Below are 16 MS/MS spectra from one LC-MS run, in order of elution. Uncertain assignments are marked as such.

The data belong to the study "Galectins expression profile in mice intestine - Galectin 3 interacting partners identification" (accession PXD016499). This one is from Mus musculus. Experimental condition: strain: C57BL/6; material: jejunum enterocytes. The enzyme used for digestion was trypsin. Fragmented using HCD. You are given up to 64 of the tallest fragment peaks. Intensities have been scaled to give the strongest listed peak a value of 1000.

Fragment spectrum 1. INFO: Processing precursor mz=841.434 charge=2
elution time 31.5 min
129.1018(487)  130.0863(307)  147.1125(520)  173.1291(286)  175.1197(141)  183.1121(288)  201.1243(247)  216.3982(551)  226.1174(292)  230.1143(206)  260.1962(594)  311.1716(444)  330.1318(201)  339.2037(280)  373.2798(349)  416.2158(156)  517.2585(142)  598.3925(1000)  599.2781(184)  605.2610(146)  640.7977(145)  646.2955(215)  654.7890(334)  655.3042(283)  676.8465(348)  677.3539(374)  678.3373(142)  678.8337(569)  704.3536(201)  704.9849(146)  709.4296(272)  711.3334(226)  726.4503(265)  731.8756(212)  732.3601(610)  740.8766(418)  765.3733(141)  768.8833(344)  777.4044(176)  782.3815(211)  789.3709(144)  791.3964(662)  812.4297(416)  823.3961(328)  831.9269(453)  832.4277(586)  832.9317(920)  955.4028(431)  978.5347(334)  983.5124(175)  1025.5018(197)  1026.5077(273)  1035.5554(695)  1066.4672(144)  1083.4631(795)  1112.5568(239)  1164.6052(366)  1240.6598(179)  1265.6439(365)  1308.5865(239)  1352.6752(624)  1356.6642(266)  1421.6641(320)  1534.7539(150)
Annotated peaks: y1 (147.1125) | y2 (260.1962) | y3 (373.2798) | y5 (598.3925) | y6 (726.4503) | y8 (978.5347) | y9 (1035.5554) | y10 (1164.6052) | y11 (1265.6439) | y12 (1352.6752) | y12(2+) (676.8465) | y13(2+) (740.8766) | y14(2+) (791.3964) | b2 (201.1243) | b4 (416.2158) | b5 (517.2585) | b6 (646.2955) | b9 (955.4028) | b10 (1083.4631) | b12 (1308.5865) | b12(2+) (654.7890) | b13 (1421.6641) | b13(2+) (711.3334) | b14 (1534.7539) | y1-18 (129.1018) | y1-17 (130.0863) | y6-17 (709.4296) | y13-18(2+) (731.8756) | y13-17(2+) (732.3601) | y14-18(2+) (782.3815) | b2-18 (183.1121) | b3-18 (311.1716) | a2 (173.1291) | prec-18(2+) (831.9269) | prec-17(2+) (832.4277) | internal QP (226.1174) | internal TQ (230.1143) | internal PQL (339.2037) | y12(2+) M+1 (677.3539) | prec-17(2+) M+1 (832.9317)
Plausible peptides:
  VTQSTEGHDQPQLIK selected as M+1 (99%)

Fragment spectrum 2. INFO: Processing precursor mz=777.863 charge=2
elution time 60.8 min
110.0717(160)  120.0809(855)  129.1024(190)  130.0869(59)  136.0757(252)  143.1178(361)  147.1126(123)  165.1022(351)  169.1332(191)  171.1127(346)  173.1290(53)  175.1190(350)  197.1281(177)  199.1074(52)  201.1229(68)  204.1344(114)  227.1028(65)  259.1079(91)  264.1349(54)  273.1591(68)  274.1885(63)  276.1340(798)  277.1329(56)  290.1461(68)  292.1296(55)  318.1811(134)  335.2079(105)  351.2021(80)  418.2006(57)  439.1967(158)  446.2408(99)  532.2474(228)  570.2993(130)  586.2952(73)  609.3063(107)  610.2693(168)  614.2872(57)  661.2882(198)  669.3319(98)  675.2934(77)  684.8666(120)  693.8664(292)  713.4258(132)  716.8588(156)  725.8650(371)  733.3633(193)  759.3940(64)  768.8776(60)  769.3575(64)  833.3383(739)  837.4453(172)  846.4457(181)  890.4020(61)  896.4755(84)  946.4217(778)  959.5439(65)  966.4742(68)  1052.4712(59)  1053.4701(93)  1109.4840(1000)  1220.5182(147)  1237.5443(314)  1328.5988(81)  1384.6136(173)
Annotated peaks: y1 (175.1190) | y2 (290.1461) | y3 (418.2006) | y4 (532.2474) | y5 (661.2882) | y6 (833.3383) | y7 (946.4217) | y8 (1109.4840) | y9 (1237.5443) | y10 (1384.6136) | b2 (171.1127) | b3 (318.1811) | b4 (446.2408) | b5 (609.3063) | y9-17 (1220.5182) | y9-18(2+) (610.2693) | a2 (143.1178) | internal QY-28 (264.1349) | internal FQ (276.1340) | internal QY (292.1296) | internal FQY (439.1967) | F immonium (120.0809) | Y immonium (136.0757)
Plausible peptides:
  AVFQYID(cam)ENQDR (75%)
  anything else (25%)

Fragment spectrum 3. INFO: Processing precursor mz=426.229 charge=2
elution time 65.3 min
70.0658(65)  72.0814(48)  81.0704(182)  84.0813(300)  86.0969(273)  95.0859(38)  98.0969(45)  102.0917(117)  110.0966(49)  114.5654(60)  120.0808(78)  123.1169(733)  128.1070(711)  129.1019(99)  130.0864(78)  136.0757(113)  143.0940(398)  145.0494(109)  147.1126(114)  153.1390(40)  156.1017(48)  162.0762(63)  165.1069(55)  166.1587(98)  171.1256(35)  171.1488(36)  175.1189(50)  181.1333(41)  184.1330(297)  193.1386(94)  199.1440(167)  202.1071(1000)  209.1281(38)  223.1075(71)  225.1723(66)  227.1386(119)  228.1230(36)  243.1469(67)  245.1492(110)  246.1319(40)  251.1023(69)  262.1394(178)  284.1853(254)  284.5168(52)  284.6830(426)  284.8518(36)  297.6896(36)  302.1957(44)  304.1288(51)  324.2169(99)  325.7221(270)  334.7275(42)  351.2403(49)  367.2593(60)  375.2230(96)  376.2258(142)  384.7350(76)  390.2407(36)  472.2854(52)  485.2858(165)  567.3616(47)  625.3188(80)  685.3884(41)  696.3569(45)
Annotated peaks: y1 (147.1126) | y2 (262.1394) | y3 (375.2230) | y5 (625.3188) | y6 (696.3569) | b1 (156.1017) | b2 (227.1386) | y1-18 (129.1019) | y1-17 (130.0864) | b2-18 (209.1281) | a1 (128.1070) | a2 (199.1440) | K-17 immonium (84.0813) | L/I immonium (86.0969) | Y immonium (136.0757)
Plausible peptides:
  (ac)-LASYLDK (60%)
  anything else (40%)

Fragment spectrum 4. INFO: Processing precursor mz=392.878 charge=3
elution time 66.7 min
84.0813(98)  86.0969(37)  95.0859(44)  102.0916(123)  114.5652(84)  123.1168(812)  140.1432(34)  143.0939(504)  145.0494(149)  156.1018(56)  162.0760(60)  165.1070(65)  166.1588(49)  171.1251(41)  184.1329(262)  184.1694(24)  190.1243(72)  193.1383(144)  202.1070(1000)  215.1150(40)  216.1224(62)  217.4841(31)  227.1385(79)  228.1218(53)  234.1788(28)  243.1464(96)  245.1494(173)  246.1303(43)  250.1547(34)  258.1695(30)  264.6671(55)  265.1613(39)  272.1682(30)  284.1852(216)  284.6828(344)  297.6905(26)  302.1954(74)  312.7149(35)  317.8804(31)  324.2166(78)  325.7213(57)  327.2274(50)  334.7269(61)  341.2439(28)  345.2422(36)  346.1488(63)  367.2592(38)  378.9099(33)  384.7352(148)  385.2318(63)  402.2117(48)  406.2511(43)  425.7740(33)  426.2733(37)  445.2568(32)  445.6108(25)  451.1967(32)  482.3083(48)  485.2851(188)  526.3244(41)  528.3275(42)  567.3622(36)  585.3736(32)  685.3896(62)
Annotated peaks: -
Plausible peptides: no reliable match

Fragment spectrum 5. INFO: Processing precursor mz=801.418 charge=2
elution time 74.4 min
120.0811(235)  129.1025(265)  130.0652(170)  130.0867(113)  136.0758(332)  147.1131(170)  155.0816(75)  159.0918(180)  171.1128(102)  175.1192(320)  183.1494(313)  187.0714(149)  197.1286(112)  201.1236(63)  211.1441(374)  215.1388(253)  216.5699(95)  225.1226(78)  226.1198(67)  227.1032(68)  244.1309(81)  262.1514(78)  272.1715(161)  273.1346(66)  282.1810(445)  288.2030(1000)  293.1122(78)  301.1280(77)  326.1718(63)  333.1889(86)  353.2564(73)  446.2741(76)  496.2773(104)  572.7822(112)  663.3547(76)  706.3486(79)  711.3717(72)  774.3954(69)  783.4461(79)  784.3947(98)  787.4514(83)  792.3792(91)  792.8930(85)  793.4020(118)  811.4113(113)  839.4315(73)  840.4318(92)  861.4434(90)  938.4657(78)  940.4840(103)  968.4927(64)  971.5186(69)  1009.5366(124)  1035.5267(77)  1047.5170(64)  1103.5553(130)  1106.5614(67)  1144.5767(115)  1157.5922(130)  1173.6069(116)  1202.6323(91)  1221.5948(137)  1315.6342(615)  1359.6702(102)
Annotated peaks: y1 (175.1192) | y2 (262.1514) | y3 (333.1889) | y4 (446.2741) | y7 (787.4514) | y9 (1035.5267) | y10 (1106.5614) | y11 (1221.5948) | b2 (211.1441) | b3 (282.1810) | b5 (496.2773) | y11-64 (1157.5922) | a2 (183.1494)
Plausible peptides:
  (+26)-LAAVDATM(ox)NQVLASR (85%)
  anything else (15%)

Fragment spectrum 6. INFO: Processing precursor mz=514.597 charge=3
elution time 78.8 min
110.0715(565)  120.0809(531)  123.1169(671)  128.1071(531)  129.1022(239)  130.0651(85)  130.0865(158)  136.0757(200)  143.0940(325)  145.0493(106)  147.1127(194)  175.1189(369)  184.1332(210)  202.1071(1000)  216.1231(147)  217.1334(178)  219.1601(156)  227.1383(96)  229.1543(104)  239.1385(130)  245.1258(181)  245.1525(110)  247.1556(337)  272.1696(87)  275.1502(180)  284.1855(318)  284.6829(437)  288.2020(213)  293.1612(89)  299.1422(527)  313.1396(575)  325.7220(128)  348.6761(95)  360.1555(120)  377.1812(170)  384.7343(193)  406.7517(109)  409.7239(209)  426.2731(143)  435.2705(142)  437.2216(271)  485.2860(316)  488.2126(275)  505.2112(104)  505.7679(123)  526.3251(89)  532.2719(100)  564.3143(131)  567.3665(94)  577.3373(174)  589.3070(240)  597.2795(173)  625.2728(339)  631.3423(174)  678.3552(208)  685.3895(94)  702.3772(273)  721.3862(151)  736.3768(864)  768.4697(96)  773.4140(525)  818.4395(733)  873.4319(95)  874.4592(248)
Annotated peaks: y1 (147.1127) | y5 (577.3373) | y7 (721.3862) | y8 (818.4395) | y8(2+) (409.7239) | b2 (245.1258) | b3 (360.1555) | b4 (488.2126) | b5 (625.2728) | b5(2+) (313.1396) | y1-18 (129.1022) | y1-17 (130.0865) | y2-17 (229.1543) | a2 (217.1334) | a5 (597.2795) | H immonium (110.0715) | F immonium (120.0809)
Plausible peptides:
  (+26)-FADQHVPGSPFSVK (85%)
  anything else (15%)

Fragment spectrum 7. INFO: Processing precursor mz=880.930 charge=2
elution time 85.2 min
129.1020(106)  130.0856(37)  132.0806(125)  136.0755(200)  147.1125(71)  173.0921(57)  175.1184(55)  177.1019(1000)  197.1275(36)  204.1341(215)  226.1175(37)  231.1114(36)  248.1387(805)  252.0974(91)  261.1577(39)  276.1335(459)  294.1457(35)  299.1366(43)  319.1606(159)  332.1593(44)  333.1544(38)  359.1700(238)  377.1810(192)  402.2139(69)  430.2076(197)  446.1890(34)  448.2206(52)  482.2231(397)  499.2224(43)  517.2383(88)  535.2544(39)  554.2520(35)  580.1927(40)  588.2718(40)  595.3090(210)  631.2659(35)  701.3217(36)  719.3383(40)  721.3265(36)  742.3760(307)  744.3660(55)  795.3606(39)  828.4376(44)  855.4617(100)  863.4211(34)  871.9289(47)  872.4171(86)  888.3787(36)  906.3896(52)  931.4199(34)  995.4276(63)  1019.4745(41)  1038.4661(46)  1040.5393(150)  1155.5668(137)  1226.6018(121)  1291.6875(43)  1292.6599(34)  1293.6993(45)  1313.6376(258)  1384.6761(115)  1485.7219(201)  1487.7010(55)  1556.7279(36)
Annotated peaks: y1 (147.1125) | y2 (204.1341) | y3 (319.1606) | y4 (482.2231) | y5 (595.3090) | y6 (742.3760) | y7 (855.4617) | y9 (1040.5393) | y10 (1155.5668) | y11 (1226.6018) | y12 (1313.6376) | y13 (1384.6761) | y14 (1485.7219) | b2 (276.1335) | b3 (377.1810) | b4 (448.2206) | b5 (535.2544) | b9 (906.3896) | b10 (1019.4745) | y1-18 (129.1020) | y1-17 (130.0856) | b3-18 (359.1700) | b4-18 (430.2076) | b5-18 (517.2383) | b6-18 (588.2718) | b9-18 (888.3787) | a1 (177.1019) | a2 (248.1387) | prec-18(2+) (871.9289) | prec-17(2+) (872.4171) | internal AT (173.0921) | internal IF (261.1577) | Y immonium (136.0755)
Plausible peptides:
  (cam)-FATASADGQIFIYDGK (55%)
  anything else (45%)

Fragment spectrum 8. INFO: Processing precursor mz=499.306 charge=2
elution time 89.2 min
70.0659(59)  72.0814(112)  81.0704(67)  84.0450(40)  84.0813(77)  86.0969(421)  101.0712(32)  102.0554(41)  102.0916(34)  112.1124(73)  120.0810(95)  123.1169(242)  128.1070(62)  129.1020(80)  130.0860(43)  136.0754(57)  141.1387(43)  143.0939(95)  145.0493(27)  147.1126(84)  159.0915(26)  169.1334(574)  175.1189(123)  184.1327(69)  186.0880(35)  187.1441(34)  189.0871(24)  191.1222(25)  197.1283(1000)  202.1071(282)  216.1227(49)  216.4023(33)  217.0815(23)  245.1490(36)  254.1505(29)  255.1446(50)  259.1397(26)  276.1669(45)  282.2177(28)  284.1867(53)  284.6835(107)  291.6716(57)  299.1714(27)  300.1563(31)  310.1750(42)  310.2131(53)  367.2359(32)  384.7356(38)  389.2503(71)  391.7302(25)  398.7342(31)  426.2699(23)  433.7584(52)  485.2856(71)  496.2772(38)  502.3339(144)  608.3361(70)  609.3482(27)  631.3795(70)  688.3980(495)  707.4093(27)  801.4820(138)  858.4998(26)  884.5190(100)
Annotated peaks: y1 (175.1189) | y2 (276.1669) | y3 (389.2503) | y4 (502.3339) | y5 (631.3795) | y6 (688.3980) | y7 (801.4820) | y8 (858.4998) | b2 (197.1283) | b3 (310.2131) | b4 (367.2359) | b5 (496.2772) | y2-17 (259.1397) | a1 (112.1124) | a2 (169.1334) | a3 (282.2177) | internal IGE (300.1563) | E-18 immonium (84.0450) | L/I immonium (86.0969) | E immonium (102.0554)
Plausible peptides:
  (+26)-IGIGELITR (85%)
  anything else (15%)

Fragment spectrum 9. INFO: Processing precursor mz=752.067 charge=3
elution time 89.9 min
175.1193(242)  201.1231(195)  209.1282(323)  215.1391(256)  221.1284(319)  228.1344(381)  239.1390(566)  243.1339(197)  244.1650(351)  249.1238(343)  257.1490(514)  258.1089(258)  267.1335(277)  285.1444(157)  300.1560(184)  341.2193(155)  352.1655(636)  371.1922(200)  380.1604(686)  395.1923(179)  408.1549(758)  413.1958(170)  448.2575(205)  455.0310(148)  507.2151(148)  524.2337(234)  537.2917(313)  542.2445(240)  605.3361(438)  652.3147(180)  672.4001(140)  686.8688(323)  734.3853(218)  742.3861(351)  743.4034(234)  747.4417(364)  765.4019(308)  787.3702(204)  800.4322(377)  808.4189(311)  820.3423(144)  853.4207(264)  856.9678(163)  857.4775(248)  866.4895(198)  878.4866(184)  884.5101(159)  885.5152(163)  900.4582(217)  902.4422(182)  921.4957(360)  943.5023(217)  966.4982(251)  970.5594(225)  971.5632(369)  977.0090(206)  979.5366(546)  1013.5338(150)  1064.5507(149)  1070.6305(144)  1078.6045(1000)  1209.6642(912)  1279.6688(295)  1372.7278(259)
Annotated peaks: y6 (747.4417) | y7 (884.5101) | y8 (1013.5338) | y10 (1209.6642) | y10(2+) (605.3361) | y11 (1372.7278) | y11(2+) (686.8688) | y13(2+) (800.4322) | y14(2+) (856.9678) | y15(2+) (921.4957) | b2 (285.1444) | b4 (542.2445) | y7-18 (866.4895) | y12-17(2+) (742.3861) | y16-17(2+) (977.0090) | b2-18 (267.1335) | b3-18 (395.1923) | b4-18 (524.2337) | a2 (257.1490) | internal LVQ (341.2193) | internal LQE (371.1922) | y7 M+1 (885.5152)
Plausible peptides:
  (ac)-ELQELVQYPVEHPDKFLK (55%)
  anything else (45%)

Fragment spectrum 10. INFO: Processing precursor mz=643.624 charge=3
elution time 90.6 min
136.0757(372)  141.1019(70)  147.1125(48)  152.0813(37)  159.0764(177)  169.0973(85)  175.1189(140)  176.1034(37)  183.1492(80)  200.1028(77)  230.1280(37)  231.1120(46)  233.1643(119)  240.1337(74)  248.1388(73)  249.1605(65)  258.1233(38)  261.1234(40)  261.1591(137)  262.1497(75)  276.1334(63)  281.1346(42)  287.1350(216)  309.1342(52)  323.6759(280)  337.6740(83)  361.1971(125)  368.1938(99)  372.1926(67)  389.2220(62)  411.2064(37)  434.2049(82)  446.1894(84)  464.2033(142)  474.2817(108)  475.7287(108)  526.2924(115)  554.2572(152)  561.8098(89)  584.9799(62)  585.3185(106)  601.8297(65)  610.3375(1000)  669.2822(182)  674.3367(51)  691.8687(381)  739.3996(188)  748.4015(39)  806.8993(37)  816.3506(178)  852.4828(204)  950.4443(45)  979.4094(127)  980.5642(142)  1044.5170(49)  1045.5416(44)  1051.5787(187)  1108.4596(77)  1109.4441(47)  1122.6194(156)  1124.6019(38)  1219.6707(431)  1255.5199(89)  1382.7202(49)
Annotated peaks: y1 (175.1189) | y2 (262.1497) | y4 (554.2572) | y5 (669.2822) | y6 (816.3506) | y7 (979.4094) | y8 (1108.4596) | y9 (1255.5199) | b3 (464.2033) | b4(2+) (281.1346) | b5 (674.3367) | b5(2+) (337.6740) | b6(2+) (411.2064) | b7 (950.4443) | b7(2+) (475.7287) | b2-18 (309.1342) | b3-18 (446.1894) | a1 (152.0813) | Y immonium (136.0757)
Plausible peptides:
  (ac)-HFHPLFEYFDYESR (75%)
  anything else (25%)

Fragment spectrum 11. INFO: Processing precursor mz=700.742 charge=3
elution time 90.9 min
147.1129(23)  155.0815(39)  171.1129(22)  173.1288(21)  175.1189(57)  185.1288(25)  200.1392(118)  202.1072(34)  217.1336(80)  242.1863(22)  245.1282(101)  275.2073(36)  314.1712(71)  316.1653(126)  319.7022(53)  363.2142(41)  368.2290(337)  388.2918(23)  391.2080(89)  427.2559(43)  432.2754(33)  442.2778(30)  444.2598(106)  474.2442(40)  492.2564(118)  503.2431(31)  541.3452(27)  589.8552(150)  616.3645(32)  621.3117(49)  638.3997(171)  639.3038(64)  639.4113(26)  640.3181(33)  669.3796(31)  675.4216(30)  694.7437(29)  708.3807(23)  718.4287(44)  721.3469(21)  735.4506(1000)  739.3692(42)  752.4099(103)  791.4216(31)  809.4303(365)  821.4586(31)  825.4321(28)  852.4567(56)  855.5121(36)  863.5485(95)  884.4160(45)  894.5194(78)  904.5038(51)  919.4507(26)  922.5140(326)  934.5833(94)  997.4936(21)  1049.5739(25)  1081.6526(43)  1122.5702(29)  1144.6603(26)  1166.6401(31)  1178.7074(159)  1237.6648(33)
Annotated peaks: y1 (175.1189) | y4 (442.2778) | y5 (541.3452) | y6 (638.3997) | y6(2+) (319.7022) | y7 (735.4506) | y7(2+) (368.2290) | y8 (863.5485) | y8(2+) (432.2754) | y9 (934.5833) | y10 (1081.6526) | y11 (1178.7074) | y11(2+) (589.8552) | y16(2+) (855.5121) | y17(3+) (616.3645) | b2 (155.0815) | b4 (391.2080) | b5 (492.2564) | b7 (752.4099) | b8 (809.4303) | b9 (922.5140) | b11 (1166.6401) | b12 (1237.6648) | y7-17 (718.4287) | b5-18 (474.2442) | b6-18 (621.3117) | b8-18 (791.4216) | b9-18 (904.5038) | b16-17(2+) (821.4586) | a4 (363.2142) | a9 (894.5194) | prec-18(3+) (694.7437) | internal LG (171.1129) | internal AK (200.1392) | internal PF-28 (217.1336) | internal PF (245.1282) | internal PFA (316.1653) | internal PFAK (444.2598)
Plausible peptides:
  (+26)-AGVHTFLGIPFAKPPVGPLR (85%)
  anything else (15%)

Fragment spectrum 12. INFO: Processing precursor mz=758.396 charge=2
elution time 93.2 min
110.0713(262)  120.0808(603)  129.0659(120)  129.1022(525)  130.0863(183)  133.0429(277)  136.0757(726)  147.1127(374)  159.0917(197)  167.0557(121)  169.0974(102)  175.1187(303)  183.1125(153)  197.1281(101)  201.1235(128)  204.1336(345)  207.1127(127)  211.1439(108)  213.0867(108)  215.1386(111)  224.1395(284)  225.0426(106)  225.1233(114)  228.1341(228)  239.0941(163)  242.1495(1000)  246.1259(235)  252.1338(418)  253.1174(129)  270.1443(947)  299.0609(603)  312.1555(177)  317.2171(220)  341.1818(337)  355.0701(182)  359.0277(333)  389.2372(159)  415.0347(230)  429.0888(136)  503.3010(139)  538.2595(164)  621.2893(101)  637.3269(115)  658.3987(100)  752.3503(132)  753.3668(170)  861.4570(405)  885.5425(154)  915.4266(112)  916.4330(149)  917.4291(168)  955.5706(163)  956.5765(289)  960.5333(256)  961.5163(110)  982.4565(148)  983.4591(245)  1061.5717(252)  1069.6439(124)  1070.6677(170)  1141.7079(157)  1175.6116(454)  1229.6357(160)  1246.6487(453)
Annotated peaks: y1 (147.1127) | y3 (389.2372) | y7 (861.4570) | y8 (960.5333) | y9 (1061.5717) | y10 (1175.6116) | y11 (1246.6487) | b2 (270.1443) | b3 (341.1818) | y1-18 (129.1022) | y1-17 (130.0863) | y11-17 (1229.6357) | b2-18 (252.1338) | b2-17 (253.1174) | b5-18 (538.2595) | b6-18 (637.3269) | a1 (129.0659) | a2 (242.1495)
Plausible peptides:
  (ac)-NLANTVTEEILEK (35%)
  anything else (65%)

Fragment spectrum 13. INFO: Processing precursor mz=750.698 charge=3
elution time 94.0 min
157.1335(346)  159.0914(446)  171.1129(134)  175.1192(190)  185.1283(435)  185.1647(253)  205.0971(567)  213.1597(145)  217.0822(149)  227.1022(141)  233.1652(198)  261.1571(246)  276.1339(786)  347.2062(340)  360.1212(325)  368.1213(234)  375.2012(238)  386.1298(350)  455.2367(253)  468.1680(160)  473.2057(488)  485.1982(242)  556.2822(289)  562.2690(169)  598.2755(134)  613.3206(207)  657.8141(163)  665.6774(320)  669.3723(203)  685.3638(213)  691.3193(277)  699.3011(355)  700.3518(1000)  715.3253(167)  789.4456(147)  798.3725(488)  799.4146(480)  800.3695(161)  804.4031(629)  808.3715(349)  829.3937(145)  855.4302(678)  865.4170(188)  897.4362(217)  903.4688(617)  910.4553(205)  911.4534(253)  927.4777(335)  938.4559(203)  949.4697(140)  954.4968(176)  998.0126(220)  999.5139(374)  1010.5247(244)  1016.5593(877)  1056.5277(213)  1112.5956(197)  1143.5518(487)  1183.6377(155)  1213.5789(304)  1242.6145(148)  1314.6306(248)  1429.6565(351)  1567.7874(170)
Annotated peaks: y2 (261.1571) | y4 (455.2367) | y5 (556.2822) | y6 (669.3723) | y8 (855.4302) | y9 (954.4968) | y12 (1213.5789) | y13 (1314.6306) | y13(2+) (657.8141) | y14 (1429.6565) | y14(2+) (715.3253) | y15(2+) (808.3715) | y17(2+) (938.4559) | b2 (205.0971) | b3 (276.1339) | b4 (375.2012) | a4 (347.2062) | internal FLWD (562.2690) | W immonium (159.0914)
Plausible peptides:
  FGAVFLWDTGSS(fo)VGEITGHNK (45%)
  FGAVFLWDTGS(fo)SVGEITGHNK (45%)
Same sequence; the site is what is uncertain.

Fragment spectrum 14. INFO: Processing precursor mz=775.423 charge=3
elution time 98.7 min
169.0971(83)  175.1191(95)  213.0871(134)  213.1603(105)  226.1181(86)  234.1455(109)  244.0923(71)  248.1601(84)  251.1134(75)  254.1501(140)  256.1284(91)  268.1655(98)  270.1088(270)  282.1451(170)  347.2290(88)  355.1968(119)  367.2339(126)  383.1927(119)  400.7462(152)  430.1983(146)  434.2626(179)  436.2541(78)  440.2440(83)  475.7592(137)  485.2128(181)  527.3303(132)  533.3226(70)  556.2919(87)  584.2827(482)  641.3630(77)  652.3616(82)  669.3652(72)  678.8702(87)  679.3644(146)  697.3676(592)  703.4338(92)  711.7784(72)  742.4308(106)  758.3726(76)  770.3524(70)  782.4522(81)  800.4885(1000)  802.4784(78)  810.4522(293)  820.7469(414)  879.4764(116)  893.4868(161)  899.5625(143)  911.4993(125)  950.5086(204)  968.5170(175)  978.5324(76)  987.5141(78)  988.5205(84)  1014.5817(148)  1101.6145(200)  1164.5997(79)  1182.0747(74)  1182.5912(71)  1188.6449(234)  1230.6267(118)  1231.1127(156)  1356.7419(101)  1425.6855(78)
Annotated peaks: y2 (248.1601) | y3 (347.2290) | y4 (434.2626) | y5 (533.3226) | y7 (703.4338) | y8 (800.4885) | y8(2+) (400.7462) | y9 (899.5625) | y10 (1014.5817) | y11 (1101.6145) | y12 (1188.6449) | y14 (1356.7419) | y14(2+) (678.8702) | b2 (251.1134) | b4 (485.2128) | b5 (584.2827) | b6 (697.3676) | b7 (810.4522) | b8 (911.4993) | b9 (968.5170) | b14 (1425.6855) | b6-18 (679.3644) | b8-18 (893.4868) | b9-18 (950.5086) | b9-18(2+) (475.7592) | a7 (782.4522) | internal PA (169.0971) | internal VL (213.1603) | internal GPA (226.1181) | internal VPG (254.1501) | internal TGP (256.1284) | internal PGL (268.1655) | internal VPGL (367.2339)
Plausible peptides:
  (ac)-HAAYVLLTGPASSDVPGLVSVTK (80%)
  anything else (20%)

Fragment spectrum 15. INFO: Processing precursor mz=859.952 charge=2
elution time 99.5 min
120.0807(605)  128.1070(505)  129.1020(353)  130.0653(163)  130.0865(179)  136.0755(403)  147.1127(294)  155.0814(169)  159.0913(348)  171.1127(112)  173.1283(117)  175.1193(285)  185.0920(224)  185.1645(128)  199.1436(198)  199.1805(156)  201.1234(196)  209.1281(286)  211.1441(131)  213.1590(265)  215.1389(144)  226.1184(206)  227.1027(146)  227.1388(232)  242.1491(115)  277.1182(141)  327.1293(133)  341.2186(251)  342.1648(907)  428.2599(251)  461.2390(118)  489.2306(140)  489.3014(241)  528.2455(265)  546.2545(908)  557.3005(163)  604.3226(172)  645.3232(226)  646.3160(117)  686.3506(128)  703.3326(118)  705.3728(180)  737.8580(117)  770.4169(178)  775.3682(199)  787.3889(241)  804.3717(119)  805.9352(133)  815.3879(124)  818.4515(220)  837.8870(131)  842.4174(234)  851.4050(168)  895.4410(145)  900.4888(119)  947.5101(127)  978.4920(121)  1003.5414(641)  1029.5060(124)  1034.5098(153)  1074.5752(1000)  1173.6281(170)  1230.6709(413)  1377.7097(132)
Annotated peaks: y1 (147.1127) | y4 (489.3014) | y5 (604.3226) | y6 (705.3728) | y7 (818.4515) | y9 (1003.5414) | y10 (1074.5752) | y11 (1173.6281) | y12 (1230.6709) | y13 (1377.7097) | b2 (227.1388) | b3 (342.1648) | b4 (489.2306) | b5 (546.2545) | b6 (645.3232) | y1-18 (129.1020) | y1-17 (130.0865) | b2-18 (209.1281) | b5-18 (528.2455) | a1 (128.1070) | a2 (199.1436) | a4 (461.2390) | internal VA (171.1127) | internal LT (215.1389) | internal QL (242.1491) | F immonium (120.0807)
Plausible peptides:
  (ac)-LADFGVAGQLTDTQIK (85%)
  anything else (15%)

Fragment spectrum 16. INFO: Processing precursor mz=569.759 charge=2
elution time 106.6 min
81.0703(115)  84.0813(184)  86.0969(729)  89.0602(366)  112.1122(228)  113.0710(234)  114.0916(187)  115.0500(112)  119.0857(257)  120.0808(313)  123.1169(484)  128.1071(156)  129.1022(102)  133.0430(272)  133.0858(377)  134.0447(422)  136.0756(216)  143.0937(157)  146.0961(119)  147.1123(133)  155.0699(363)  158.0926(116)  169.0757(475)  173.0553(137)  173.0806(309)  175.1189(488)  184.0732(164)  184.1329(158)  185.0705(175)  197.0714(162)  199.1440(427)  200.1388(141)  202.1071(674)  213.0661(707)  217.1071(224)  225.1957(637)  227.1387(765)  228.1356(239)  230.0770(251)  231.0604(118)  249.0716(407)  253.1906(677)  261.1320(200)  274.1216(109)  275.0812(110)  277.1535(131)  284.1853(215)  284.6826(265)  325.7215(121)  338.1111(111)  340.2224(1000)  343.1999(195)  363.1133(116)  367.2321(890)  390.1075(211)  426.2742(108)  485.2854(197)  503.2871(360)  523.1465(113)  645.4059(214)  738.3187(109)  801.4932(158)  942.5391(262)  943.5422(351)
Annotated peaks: y1 (134.0447) | y2 (249.0716) | y4 (363.1133) | y5 (523.1465) | b2 (227.1387) | b3 (340.2224) | b4 (503.2871) | y2-18 (231.0604) | a2 (199.1440) | internal GGD (230.0770) | internal C(cam)GG (275.0812) | internal C(cam)GGD (390.1075) | L/I immonium (86.0969) | C(cam) immonium (133.0430) | Y immonium (136.0756)
Plausible peptides:
  (ac)-ALLYLC(cam)GGDD (85%)
  anything else (15%)